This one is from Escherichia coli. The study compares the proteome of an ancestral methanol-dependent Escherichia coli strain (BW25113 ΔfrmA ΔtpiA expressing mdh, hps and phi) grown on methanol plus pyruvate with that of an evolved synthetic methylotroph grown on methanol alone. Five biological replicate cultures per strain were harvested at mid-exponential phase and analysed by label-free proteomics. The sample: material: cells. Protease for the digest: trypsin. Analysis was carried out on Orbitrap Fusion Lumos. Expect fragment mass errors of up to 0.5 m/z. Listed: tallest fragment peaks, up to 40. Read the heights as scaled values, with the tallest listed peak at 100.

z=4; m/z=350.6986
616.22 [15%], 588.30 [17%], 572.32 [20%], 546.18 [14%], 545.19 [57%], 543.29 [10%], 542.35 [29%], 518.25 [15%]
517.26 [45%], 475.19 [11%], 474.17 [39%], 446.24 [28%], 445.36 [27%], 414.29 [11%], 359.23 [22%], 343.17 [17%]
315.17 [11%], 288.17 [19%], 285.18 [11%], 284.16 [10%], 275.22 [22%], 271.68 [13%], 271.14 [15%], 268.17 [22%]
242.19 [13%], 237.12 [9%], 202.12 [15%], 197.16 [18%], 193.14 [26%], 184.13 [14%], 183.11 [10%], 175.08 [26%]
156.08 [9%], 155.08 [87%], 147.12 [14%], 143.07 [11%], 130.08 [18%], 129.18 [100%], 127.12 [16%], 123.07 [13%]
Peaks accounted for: 129.18 is y1-H2O, 147.12 is y1, 183.11 is b2-H2O, 275.22 is y2, 445.36 is y4, 542.35 is y5, 543.29 is y5 isotope, 616.22 is b6
Possible peptides:
* EAAMRGEIPGLKK - 99%
Formula: C60H106N18O18S | Monoisotopic mass: 1398.7653 Da | Source protein: Small ribosomal subunit protein uS14 (rpsN, P0AG61) | Protein positions: 86-98 | Neutral mass: 1398.765 Da